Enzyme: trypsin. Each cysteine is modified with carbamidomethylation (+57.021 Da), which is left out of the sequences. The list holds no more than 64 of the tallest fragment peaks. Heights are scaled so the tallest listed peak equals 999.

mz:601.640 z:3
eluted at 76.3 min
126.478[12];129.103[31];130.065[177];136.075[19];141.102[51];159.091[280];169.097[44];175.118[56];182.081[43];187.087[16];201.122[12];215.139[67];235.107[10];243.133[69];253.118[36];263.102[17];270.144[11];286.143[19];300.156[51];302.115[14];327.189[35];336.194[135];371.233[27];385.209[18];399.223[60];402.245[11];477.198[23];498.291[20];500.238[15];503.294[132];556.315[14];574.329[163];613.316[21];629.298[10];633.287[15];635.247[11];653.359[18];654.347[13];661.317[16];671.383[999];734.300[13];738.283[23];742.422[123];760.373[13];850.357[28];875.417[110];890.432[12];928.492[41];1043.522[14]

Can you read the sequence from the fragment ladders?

The precursor at m/z 601.640, charge 3+, has a neutral mass of 1801.898 Da.

The y series is read from the C-terminus and starts from water plus a proton (19.018):
y1 175.118: +156.100 = R
y3 402.245: +227.127 = a gap that could be A + R, or L/I + N, or Q + V
y4 503.294: +101.049 = T
y5 574.329: +71.035 = A
y6 671.383: +97.054 = P
y7 742.422: +71.039 = A
y8 928.492: +186.070 = W
y9 1043.522: +115.030 = D
MH+ - last y ion: 759.38 = an unresolved gap

Take a proton (1.007) as the start and read the b series from the N-terminus:
b2 243.133: +242.126 = a gap that could be E + L/I, or K + N
b3 300.156: +57.023 = G
b4 399.223: +99.067 = V
b5 498.291: +99.068 = V
b6 613.316: +115.025 = D
b8 875.417: +262.101 = a gap that could be D + F

Across the two ladders, b 613.316 to the complement of y 1043.522: 147.07 = F

That gives [242.126 Da]GVVDFDWAPAT[227.127 Da]R; these steps do not settle the rest.

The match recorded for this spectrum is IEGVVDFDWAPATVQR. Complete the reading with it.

IE accounts for the 242.126 gap (calc. 242.127).
VQ accounts for the 227.127 gap (calc. 227.127).
Calculated mass 1801.900 Da; observed 1801.898 Da.

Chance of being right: 99%
Ions assigned: 175.118 [y1 +R]; 402.245 [y3 +VQ]; 503.294 [y4 +T]; 574.329 [y5 +A]; 671.383 [y6 +P]; 336.194 [y6++]; 742.422 [y7 +A]; 928.492 [y8 +W]; 1043.522 [y9 +D]; 243.133 [b2 +IE]; 300.156 [b3 +G]; 399.223 [b4 +V]; 498.291 [b5 +V]; 613.316 [b6 +D]; 875.417 [b8 +FD]; 556.315 [y5-H2O]; 327.189 [y6-H2O++]; 215.139 [a2]; 141.102 [internal AP-CO]; 169.097 [internal AP]; 201.122 [internal TV]; 235.107 [internal DF-CO]; 263.102 [internal DF]; 270.144 [internal PAT]; 302.115 [internal DW]; 385.209 [internal EGVV]; 477.198 [internal VDFD]; 159.091 [W immonium]